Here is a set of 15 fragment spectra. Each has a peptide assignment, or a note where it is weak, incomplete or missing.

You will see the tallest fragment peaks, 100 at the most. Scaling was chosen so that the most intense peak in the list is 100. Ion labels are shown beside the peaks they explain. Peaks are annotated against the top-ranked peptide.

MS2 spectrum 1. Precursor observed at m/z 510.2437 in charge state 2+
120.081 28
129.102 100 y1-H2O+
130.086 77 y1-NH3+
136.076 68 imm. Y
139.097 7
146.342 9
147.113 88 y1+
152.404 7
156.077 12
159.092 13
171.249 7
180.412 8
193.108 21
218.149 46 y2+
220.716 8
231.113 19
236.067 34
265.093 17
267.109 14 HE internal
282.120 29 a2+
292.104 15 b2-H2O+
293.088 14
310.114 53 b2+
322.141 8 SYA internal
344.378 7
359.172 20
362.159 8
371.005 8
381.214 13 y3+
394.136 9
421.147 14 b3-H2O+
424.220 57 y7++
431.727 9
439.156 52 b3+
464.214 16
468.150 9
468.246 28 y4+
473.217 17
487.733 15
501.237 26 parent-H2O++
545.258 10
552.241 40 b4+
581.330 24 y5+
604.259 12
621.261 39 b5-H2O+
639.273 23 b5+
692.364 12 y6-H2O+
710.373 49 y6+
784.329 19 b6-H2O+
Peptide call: [Carbamidomethyl]-DHEISYAK
Confidence in the match: high, 85%
Other candidates: other, very low, 15%
Matched intensity: 72%; Neutral mass: 1018.473 Da; Order not fixed by the main ion series: none

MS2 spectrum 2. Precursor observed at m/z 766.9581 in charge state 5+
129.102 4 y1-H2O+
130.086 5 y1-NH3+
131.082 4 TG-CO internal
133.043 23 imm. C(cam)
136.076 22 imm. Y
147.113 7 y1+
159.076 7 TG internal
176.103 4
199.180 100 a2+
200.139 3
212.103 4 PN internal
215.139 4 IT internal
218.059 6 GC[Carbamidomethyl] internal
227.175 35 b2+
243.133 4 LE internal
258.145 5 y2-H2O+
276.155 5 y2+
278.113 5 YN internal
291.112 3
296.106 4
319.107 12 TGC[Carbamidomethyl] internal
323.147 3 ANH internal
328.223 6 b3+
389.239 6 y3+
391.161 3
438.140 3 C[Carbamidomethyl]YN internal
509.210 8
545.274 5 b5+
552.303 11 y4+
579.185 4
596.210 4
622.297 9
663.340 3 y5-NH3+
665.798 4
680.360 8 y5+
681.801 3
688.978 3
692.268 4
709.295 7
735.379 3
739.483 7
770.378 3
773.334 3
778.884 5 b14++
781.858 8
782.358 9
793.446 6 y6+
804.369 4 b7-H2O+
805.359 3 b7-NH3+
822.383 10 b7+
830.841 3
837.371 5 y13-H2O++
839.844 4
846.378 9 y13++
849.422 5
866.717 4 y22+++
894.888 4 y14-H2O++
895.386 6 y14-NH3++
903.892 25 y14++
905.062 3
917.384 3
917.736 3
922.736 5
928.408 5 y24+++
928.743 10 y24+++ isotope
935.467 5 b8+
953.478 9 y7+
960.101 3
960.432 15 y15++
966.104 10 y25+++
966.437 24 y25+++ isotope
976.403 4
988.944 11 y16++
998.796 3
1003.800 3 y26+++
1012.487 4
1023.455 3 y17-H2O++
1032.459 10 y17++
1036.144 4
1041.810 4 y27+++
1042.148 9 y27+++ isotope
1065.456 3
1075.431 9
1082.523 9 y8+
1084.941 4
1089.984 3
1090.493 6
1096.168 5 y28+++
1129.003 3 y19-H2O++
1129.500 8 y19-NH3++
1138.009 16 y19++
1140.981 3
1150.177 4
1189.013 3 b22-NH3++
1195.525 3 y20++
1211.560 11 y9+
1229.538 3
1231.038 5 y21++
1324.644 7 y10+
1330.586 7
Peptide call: LITGC[Carbamidomethyl]YNILANHADPNSGLDESILEEC[Carbamidomethyl]LQYLEK with a potassium ion in place of a proton (+37.956 Da); the site is not settled
Confidence in the match: high, 90%
Other candidates: none
Neutral mass: 3829.754 Da

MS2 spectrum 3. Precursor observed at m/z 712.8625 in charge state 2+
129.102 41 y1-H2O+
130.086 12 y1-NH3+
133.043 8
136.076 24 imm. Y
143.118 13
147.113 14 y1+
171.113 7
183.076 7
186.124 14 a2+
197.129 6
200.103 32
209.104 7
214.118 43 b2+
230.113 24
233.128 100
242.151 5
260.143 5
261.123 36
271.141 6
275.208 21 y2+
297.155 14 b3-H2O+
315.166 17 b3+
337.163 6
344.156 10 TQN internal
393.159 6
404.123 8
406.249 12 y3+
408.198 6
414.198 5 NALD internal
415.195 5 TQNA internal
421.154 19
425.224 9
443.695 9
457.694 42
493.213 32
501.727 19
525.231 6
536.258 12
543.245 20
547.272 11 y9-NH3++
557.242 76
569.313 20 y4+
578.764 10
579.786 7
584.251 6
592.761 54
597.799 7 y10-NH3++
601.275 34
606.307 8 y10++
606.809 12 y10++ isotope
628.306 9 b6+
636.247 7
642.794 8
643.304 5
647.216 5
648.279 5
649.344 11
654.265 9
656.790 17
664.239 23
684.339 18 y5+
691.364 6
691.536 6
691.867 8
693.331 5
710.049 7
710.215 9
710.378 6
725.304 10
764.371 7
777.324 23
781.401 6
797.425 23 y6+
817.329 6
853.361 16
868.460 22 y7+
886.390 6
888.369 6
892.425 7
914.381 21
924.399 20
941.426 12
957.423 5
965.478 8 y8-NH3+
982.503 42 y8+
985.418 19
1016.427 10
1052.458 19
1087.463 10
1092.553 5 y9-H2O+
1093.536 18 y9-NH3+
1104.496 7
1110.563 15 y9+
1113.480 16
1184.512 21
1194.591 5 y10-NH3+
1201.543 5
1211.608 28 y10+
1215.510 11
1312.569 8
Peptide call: [Carbamyl]-GITQNALDYMKK
Confidence in the match: high, 85%
Other candidates: other, very low, 15%
Matched intensity: 31%; Neutral mass: 1423.710 Da; Order not fixed by the main ion series: G1-I2

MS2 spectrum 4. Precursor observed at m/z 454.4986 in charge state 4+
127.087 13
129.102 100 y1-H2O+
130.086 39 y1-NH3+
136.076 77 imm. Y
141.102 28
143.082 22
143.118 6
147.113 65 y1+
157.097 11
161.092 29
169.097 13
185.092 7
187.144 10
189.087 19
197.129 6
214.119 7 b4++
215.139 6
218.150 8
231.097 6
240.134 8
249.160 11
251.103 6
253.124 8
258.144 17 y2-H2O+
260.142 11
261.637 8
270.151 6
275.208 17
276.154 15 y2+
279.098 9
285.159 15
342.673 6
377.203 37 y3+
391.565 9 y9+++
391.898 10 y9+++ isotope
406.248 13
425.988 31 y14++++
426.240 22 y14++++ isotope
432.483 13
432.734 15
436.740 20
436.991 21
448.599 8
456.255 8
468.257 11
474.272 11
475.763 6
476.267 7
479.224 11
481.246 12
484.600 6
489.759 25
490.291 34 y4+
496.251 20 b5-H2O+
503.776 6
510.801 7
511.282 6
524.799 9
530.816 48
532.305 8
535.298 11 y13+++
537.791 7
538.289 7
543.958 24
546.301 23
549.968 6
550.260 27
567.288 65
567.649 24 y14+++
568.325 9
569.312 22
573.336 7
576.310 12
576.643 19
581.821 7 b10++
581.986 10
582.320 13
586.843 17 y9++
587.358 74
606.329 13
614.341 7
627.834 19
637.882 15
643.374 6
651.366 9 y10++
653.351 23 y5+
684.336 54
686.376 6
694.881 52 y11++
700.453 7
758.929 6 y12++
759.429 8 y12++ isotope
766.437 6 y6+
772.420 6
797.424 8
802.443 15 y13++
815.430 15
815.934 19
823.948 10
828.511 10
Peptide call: [Carbamyl]-APSKSELRHLYLTEK
Confidence in the match: high, 85%
Other candidates: other, very low, 15%
Matched intensity: 38%; Neutral mass: 1813.965 Da; Order not fixed by the main ion series: L7-H9

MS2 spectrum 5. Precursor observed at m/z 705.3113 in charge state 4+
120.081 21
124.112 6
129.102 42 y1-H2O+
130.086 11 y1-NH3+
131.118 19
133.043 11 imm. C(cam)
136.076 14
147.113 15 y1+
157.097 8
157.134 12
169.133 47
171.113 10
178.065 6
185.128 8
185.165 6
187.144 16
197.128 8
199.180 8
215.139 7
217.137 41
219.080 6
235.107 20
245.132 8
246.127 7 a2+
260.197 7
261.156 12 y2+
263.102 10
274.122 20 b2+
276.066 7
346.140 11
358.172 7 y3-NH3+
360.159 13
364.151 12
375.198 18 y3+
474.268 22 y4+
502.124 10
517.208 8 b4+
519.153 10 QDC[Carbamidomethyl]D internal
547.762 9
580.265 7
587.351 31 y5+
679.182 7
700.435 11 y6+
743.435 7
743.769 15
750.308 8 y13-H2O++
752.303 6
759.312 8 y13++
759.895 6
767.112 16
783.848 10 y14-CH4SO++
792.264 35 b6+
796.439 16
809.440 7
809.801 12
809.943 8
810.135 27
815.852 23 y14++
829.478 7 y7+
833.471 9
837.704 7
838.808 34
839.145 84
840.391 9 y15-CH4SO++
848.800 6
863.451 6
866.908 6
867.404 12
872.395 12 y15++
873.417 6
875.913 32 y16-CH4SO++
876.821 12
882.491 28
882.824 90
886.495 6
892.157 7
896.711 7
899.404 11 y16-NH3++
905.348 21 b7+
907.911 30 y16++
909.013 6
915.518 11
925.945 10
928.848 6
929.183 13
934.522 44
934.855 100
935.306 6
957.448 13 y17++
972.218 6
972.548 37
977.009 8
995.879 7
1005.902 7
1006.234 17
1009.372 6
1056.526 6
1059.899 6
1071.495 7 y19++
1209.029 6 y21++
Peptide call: IC[Carbamidomethyl]QDC[Carbamidomethyl]DLVALLEDDSGM[Oxidation]ELLVNNK and a calcium ion in place of two protons (+37.947 Da), position not fixed by the fragments
Confidence in the match: high, 90%
Other candidates: none
Neutral mass: 2817.216 Da

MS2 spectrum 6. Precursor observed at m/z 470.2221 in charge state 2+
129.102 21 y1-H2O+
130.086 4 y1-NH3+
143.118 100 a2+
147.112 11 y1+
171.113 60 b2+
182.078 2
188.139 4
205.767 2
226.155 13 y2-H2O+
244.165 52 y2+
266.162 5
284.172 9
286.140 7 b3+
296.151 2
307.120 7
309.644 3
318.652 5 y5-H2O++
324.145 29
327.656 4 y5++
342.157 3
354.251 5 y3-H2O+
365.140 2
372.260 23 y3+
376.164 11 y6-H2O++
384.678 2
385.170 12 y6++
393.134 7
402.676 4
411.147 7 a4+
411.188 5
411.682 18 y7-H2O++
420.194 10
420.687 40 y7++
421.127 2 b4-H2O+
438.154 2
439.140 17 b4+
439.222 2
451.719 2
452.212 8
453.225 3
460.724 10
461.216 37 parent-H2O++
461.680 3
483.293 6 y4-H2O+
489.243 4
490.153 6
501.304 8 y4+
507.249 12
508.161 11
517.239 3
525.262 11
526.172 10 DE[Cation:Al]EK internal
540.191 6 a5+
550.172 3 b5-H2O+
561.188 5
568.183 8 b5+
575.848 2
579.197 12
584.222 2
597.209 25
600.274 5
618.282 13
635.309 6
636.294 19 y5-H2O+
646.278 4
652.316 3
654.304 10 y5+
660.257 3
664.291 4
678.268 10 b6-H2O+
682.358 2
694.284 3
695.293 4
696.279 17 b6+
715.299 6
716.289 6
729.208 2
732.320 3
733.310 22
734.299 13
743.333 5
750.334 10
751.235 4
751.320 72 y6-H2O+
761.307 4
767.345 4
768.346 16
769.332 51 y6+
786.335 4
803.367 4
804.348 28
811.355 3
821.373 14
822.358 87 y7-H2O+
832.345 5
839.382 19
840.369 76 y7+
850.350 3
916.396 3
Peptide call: VADEEKPK plus an aluminium ion in place of three protons (+23.958 Da), site not determined
Confidence in the match: high, 90%
Other candidates: none
Neutral mass: 938.430 Da

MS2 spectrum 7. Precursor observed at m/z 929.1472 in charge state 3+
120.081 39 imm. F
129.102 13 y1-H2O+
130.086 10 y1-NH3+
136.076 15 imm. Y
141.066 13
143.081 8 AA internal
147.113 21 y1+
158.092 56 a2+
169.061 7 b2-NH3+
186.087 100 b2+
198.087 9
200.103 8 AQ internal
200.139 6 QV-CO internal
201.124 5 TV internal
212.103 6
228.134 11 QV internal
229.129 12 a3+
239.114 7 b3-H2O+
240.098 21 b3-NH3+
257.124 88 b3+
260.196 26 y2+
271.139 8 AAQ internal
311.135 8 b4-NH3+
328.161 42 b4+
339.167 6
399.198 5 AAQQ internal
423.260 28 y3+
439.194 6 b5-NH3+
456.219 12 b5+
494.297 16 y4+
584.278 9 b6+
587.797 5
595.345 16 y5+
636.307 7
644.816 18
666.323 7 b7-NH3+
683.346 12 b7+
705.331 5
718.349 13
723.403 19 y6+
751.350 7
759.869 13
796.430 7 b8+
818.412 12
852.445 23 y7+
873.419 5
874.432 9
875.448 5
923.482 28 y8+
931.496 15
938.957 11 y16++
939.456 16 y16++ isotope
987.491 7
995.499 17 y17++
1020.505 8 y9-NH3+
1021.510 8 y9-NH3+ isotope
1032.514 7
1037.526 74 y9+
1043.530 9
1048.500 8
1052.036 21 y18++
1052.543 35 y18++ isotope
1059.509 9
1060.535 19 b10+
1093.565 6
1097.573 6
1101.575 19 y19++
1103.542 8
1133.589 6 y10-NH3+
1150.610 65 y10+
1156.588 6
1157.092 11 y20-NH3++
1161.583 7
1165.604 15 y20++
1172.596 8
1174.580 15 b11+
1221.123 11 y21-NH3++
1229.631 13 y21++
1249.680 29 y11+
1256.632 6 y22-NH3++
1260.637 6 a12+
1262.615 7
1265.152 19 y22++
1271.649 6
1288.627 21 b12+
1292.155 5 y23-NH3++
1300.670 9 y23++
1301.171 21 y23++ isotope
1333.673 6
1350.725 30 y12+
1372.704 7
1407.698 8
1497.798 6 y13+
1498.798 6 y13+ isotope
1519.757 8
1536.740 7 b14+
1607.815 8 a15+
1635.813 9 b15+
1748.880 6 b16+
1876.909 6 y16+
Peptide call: NAAAQQVLLENNFTVINAEQTAYLK with a sodium ion in place of a proton (+21.982 Da); the site is not settled
Confidence in the match: high, 90%
Other candidates: none
Neutral mass: 2784.420 Da

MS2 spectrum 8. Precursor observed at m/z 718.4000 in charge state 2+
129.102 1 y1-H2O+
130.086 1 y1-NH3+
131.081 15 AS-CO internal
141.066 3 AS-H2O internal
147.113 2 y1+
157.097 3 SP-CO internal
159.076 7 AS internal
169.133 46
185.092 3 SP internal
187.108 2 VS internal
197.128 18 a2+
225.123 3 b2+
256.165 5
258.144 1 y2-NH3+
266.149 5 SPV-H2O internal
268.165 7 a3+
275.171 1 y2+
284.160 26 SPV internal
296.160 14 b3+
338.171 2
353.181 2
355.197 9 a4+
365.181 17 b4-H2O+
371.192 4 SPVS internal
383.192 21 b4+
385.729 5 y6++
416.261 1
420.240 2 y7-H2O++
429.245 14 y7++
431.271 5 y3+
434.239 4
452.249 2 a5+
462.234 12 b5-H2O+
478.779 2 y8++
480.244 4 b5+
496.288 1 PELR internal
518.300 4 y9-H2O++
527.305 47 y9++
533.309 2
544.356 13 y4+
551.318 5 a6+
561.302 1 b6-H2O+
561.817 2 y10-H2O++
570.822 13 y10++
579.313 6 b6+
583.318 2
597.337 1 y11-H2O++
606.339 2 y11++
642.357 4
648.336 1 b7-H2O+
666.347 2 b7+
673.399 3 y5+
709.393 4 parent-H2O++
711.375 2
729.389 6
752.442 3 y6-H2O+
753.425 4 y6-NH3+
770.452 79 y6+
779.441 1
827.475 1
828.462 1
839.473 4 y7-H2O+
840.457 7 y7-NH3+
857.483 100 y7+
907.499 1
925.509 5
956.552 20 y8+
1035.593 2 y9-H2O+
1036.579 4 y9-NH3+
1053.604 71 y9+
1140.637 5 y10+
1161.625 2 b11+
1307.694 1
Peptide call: [Glu->pyro-Glu]-ELASPVSPELRQK
Confidence in the match: moderate, 75%
Other candidates: other, very low, 25%
Neutral mass: 1434.785 Da

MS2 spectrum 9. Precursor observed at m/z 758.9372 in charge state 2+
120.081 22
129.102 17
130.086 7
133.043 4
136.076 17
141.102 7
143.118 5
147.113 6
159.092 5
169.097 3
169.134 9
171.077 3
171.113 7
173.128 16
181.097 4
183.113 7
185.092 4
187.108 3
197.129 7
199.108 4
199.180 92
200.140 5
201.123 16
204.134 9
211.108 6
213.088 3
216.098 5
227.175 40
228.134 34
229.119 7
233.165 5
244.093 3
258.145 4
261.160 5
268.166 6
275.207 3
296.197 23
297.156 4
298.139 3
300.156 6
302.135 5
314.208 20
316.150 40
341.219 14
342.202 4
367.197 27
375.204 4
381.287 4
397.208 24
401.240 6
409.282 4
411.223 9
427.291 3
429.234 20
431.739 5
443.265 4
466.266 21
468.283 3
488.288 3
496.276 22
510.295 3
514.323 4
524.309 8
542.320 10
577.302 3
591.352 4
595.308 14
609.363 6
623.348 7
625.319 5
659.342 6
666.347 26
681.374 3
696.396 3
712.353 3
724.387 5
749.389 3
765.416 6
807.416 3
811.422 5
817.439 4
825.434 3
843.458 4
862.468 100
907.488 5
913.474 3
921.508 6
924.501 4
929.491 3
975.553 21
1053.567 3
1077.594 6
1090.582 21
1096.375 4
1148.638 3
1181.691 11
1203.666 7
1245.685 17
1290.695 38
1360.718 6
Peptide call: unidentified
Neutral mass: 1515.860 Da

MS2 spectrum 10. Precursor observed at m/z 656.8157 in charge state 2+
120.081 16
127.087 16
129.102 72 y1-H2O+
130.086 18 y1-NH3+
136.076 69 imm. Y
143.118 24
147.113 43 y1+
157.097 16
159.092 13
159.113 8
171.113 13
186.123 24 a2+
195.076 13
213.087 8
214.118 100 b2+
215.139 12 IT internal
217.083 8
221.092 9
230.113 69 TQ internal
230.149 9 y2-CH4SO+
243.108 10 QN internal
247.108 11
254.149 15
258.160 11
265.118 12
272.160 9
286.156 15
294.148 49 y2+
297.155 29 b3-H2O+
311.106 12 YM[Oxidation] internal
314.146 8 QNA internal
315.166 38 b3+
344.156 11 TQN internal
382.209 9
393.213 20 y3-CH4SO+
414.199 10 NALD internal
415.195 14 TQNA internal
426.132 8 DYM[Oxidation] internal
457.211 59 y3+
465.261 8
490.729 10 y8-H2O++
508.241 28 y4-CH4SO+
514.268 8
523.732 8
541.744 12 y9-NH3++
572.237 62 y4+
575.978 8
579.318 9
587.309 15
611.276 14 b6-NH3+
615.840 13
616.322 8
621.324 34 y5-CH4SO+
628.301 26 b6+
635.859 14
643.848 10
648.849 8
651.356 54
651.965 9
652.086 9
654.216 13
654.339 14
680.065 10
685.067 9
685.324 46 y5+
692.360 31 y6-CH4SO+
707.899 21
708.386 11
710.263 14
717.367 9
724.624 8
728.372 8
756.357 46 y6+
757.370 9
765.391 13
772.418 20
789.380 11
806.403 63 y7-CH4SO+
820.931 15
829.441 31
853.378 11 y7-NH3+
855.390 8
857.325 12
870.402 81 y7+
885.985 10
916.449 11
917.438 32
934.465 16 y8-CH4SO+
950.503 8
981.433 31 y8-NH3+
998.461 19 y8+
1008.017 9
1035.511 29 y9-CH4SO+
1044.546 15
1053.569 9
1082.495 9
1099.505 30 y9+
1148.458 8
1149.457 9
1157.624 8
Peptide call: [Carbamyl]-GITQNALDYM[Oxidation]K
Confidence in the match: high, 85%
Other candidates: other, very low, 15%
Matched intensity: 62%; Neutral mass: 1311.617 Da; Order not fixed by the main ion series: G1-I2

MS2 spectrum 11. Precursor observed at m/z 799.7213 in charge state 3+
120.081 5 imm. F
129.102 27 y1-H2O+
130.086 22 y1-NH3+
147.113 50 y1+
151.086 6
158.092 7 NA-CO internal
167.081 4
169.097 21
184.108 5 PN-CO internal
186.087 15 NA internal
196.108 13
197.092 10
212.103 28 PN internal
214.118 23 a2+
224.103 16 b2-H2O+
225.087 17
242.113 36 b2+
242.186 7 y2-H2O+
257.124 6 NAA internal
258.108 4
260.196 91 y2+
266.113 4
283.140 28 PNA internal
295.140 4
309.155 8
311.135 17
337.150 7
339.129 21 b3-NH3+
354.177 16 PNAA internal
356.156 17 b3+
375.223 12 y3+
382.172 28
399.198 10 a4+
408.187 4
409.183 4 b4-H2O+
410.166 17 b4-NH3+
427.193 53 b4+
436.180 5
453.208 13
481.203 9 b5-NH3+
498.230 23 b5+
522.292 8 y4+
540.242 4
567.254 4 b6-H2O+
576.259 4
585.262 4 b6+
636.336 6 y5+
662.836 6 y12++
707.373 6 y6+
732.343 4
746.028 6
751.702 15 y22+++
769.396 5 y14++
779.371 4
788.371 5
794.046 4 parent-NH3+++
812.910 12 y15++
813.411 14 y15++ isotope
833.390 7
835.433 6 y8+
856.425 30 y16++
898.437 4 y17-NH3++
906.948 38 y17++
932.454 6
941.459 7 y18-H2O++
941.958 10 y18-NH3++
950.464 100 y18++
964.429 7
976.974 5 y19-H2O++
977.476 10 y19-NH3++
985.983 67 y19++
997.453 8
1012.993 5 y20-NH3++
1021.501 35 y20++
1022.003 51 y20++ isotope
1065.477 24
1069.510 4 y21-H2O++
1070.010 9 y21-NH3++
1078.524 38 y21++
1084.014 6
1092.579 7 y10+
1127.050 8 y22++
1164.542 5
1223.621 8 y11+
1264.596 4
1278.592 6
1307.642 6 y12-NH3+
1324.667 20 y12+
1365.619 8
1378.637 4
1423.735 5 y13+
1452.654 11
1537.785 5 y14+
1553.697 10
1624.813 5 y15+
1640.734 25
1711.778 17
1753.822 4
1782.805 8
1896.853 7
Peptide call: [Carbamidomethyl]-SPNAASTSSNVTMTRGAANFDIK
Confidence in the match: moderate, 75%
Other candidates: other, very low, 25%
Neutral mass: 2396.142 Da

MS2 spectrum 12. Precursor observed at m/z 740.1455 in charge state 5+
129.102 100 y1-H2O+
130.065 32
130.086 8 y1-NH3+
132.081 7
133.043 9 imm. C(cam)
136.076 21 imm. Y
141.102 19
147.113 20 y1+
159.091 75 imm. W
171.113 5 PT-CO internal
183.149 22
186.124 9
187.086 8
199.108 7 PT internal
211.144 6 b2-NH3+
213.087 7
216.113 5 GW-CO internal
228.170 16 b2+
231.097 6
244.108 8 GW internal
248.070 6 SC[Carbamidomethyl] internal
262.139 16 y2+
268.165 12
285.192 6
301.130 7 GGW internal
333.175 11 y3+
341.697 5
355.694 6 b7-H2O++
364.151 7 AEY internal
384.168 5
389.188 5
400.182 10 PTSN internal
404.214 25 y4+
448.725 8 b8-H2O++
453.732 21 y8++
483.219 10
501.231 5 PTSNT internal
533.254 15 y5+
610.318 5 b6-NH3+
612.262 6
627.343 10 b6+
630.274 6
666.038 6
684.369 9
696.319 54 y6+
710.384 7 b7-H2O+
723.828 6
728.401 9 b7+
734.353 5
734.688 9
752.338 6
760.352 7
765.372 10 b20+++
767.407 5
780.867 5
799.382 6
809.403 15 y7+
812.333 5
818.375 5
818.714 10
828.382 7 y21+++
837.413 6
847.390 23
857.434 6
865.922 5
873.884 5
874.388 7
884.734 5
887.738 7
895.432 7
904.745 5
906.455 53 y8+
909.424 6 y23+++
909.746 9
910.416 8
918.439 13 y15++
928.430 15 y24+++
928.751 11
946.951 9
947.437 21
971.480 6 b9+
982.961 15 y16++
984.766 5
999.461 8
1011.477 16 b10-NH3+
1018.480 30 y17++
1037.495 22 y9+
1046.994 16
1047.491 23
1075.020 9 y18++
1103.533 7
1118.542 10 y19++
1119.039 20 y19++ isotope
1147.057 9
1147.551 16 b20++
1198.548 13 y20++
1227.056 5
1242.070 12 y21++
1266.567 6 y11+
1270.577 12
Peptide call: KVPTSNTE[Carbamidomethyl]GGWSC[Carbamidomethyl]SLAEYIRHNDMPIYEAADK
Confidence in the match: very low, 20%
Other candidates: KVPTSNTEGGWSC[Carbamidomethyl]SLAEYIRH[Carbamidomethyl]NDMPIYEAADK, very low, 15%; [Carbamidomethyl]-KVPTSNTEGGWSC[Carbamidomethyl]SLAEYIRHNDMPIYEAADK, very low, 15%; KVPTSNTEGGWSC[Carbamidomethyl]SLAE[Carbamidomethyl]YIRHNDMPIYEAADK, very low, 5%; other, low, 45%
Neutral mass: 3695.691 Da

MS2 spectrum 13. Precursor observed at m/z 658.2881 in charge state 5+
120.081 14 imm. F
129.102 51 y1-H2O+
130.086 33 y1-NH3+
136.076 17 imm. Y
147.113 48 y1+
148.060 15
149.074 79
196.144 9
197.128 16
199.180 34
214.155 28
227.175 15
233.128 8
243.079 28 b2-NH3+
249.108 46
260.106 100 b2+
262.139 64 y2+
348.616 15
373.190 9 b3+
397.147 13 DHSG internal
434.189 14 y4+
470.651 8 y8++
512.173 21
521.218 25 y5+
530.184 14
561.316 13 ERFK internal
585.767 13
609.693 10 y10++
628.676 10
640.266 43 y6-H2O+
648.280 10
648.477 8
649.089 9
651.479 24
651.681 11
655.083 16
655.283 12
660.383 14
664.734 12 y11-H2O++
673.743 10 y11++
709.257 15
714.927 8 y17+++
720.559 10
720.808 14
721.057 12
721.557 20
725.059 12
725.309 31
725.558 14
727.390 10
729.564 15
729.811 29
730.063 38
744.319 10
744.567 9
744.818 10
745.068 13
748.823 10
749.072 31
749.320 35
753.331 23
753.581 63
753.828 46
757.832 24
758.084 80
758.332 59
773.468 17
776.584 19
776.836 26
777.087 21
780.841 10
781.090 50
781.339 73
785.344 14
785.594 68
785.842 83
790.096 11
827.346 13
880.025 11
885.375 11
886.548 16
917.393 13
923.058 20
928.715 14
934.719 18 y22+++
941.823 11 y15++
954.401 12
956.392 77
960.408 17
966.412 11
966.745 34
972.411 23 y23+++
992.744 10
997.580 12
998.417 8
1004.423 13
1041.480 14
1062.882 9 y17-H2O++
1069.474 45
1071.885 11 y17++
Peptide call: MQILVERFKPYC[Carbamidomethyl]NFDKYDEDHSGDDK with a calcium ion in place of two protons (+37.947 Da); the site is not settled
Confidence in the match: low, 40%
Other candidates: other, low, 60%
Neutral mass: 3286.404 Da

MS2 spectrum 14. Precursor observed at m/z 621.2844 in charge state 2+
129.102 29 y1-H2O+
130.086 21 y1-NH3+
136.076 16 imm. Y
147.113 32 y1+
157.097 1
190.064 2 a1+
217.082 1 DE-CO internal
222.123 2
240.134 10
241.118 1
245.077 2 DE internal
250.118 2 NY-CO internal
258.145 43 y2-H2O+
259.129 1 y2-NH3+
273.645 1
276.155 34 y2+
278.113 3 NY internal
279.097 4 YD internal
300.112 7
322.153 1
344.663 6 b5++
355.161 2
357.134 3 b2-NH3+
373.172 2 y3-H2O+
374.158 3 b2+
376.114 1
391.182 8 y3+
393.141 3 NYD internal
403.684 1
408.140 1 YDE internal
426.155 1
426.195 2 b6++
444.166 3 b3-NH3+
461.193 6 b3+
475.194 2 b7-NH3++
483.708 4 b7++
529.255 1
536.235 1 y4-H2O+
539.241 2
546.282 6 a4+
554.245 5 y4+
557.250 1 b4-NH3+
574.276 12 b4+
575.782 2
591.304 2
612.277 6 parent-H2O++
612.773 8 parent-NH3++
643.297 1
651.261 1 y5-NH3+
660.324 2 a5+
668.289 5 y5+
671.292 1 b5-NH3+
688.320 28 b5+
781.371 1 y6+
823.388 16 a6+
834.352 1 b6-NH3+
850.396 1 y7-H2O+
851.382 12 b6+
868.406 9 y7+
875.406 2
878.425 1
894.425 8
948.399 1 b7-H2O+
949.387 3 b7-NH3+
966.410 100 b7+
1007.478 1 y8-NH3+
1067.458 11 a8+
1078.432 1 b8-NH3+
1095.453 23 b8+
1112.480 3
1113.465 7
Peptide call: [Carbamidomethyl]-C[Carbamidomethyl]RSINYDEK
Confidence in the match: moderate, 75%
Other candidates: other, very low, 25%
Neutral mass: 1240.554 Da

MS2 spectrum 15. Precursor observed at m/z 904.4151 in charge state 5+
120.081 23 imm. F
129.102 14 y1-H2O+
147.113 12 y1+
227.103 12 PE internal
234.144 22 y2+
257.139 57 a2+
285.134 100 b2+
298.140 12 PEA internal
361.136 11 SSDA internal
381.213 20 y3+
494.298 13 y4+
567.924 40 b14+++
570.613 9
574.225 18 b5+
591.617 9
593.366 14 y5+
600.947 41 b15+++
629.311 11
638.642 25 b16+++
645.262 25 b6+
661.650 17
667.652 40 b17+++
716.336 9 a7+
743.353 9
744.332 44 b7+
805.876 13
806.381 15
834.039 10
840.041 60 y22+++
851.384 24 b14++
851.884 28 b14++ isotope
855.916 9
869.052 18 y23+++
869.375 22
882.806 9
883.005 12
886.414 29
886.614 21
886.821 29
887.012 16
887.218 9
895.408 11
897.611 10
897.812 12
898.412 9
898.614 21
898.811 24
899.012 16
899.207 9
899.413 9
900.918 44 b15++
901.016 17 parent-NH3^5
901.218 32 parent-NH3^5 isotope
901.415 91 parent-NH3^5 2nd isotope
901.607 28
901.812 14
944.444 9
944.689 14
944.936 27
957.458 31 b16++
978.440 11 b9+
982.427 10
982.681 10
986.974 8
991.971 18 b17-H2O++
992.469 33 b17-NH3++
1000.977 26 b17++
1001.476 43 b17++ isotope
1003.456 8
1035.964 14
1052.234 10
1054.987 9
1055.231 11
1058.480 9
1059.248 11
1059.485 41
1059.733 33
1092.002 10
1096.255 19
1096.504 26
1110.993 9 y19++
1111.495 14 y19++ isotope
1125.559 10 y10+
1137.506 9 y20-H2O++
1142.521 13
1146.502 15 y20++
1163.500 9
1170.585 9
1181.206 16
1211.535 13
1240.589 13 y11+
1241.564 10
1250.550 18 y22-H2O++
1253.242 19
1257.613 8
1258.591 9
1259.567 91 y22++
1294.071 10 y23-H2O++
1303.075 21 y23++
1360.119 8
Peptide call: HFSSDAVPHPRFYC[Carbamidomethyl]VLSPEASEDDLNRLDSVAC[Carbamidomethyl]DVLFSK and a calcium ion in place of two protons (+37.947 Da), position not fixed by the fragments
Confidence in the match: high, 90%
Other candidates: none
Neutral mass: 4517.039 Da

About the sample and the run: Digestion enzyme: trypsin. Setup: Orbitrap Exploris 480, HCD.